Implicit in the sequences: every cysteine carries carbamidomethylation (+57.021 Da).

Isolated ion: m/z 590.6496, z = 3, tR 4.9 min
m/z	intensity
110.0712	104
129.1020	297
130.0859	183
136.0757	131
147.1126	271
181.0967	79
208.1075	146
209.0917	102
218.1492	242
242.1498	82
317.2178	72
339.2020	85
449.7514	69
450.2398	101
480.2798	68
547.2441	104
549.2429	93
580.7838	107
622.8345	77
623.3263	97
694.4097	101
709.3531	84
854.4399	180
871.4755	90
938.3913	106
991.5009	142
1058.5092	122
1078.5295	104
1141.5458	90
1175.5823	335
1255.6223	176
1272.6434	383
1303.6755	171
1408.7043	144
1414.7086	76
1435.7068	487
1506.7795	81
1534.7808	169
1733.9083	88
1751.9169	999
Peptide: QPLQKPSHCTIYVAK - firm, 99%
Mods: only the fixed ones
Calculated mass: 1768.9294 Da
Share of listed intensity explained: 62%
Precursor neutral mass: 1768.927 Da
Stretches of unproven order: Q1-L3, T10-I11
Fragment matches: 110.07 imm H | 129.10 y1-18 | 130.09 y1-17 | 136.08 imm Y | 147.11 y1 | 208.11 b2-18 | 209.09 b2-17 | 218.15 y2 | 242.15 internal-LQ | 317.22 y3 | 339.20 b3 | 449.75 b8-18(2+) | 480.28 y4 | 694.41 y6 | 854.44 y7 | 991.50 y8 | 1058.51 b9-18 | 1078.53 y9 | 1175.58 y10 | 1272.64 b11-18 | 1303.68 y11 | 1414.71 y12-17 | 1435.71 b12-18 | 1534.78 b13-18

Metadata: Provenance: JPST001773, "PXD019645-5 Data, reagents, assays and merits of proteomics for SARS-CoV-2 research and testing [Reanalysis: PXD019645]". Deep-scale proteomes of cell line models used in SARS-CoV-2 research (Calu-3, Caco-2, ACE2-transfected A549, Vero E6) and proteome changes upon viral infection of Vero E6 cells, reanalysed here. Cell lysate digested and fractionated offline (about 48 fractions); fractions analysed by LC-MS/MS on an Orbitrap Fusion Lumos, processed with MaxQuant. Proteolysis: trypsin. The spectra were recorded on Orbitrap Fusion Lumos.